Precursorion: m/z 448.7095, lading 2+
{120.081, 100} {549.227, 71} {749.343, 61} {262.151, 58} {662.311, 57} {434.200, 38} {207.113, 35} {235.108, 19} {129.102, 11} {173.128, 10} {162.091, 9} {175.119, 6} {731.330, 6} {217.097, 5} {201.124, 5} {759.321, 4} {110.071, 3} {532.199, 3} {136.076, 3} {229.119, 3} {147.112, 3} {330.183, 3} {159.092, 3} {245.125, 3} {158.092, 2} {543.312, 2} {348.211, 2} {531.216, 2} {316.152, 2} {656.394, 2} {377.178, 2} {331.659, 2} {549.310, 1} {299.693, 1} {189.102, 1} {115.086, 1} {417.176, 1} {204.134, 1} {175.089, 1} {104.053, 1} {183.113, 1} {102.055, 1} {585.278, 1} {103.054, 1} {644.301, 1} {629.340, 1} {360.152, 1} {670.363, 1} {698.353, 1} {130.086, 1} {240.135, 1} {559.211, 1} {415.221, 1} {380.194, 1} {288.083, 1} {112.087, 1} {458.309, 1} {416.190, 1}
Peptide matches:
1. FSIDGDSR - 99%
Modified residues: none | Monoisotopic mass: 895.4036 Da | Intensity explained: 88% | Cleavages seen: 7 of 7 | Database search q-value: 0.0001 | Protein: Aldose 1-epimerase (Amuc_1309, B2URP8) | Protein positions: 76-83 | Residues whose order the peaks leave open: none
Interpreted peaks:
ion	m/z
imm F	120.081
y5	549.227
y7	749.343
y2	262.151
y6	662.311
y4	434.200
a2	207.113
b2	235.108
int SI-CO	173.128
y1	175.119
y7-H2O	731.330
b2-H2O	217.097
int SI	201.124
y5-NH3	532.199
int ID	229.119
b3-H2O	330.183
y2-NH3	245.125
y1-NH3	158.092
y5-H2O	531.216
int SID	316.152
y3	377.178
y6++	331.659
y4-NH3	417.176
int SI-H2O	183.113
y6-H2O	644.301
y3-NH3	360.152
int DGD	288.083
imm R-NH3	112.087
y4-H2O	416.190

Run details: The specimen is from Akkermansia muciniphila ATCC BAA-835. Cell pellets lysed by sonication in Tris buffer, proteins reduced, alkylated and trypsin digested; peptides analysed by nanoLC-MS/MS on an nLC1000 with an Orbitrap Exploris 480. Recorded for this sample: strain: MucT (ATCC BAA-835); material: cells; medium: basal medium; treatment: vehicle control; time: 12 h. Enzyme used for proteolysis: trypsin. Instrument = Orbitrap Exploris 480; fragmentation = HCD.